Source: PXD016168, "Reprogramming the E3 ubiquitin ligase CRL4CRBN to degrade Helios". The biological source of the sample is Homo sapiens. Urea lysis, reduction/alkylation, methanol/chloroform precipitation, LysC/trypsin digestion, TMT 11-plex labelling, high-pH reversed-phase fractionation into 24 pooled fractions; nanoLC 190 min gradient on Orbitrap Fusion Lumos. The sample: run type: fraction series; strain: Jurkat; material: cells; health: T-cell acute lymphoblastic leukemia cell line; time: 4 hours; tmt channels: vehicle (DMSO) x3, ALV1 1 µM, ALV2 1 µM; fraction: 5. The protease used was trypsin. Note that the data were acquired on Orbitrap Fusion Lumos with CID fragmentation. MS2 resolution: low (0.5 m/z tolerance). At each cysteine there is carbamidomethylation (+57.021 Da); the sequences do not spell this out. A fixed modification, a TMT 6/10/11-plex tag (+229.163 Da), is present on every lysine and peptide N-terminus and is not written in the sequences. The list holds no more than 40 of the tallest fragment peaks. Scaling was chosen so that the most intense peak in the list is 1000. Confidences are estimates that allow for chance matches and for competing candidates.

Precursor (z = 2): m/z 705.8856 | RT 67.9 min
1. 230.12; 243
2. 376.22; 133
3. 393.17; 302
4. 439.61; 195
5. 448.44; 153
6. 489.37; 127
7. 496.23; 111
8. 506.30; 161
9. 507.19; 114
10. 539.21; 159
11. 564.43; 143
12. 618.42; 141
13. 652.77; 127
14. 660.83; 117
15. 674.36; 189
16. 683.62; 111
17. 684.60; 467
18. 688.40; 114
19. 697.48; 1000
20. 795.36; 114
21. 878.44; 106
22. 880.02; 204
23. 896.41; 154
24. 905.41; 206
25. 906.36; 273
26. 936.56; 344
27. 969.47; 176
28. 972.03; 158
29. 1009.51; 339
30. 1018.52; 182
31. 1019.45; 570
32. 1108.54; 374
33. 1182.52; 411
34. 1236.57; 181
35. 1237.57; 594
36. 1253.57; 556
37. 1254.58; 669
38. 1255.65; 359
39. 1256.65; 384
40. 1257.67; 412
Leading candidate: YLCQTLVER
Match probability: 0.90
Modified residues: only the fixed ones; Theoretical neutral mass: 1409.7540 Da; Matched intensity: 10%; Backbone bonds with an ion: 3 of 8; From protein: Tetratricopeptide repeat protein 14 (TTC14, Q96N46); Position in protein: 380-388; Species: Homo sapiens
Identified fragments: 393.17 b(1); 506.30 b(2); 878.44 b(5)-NH3; 905.41 y(7); 1018.52 y(8); 1236.57 b(8)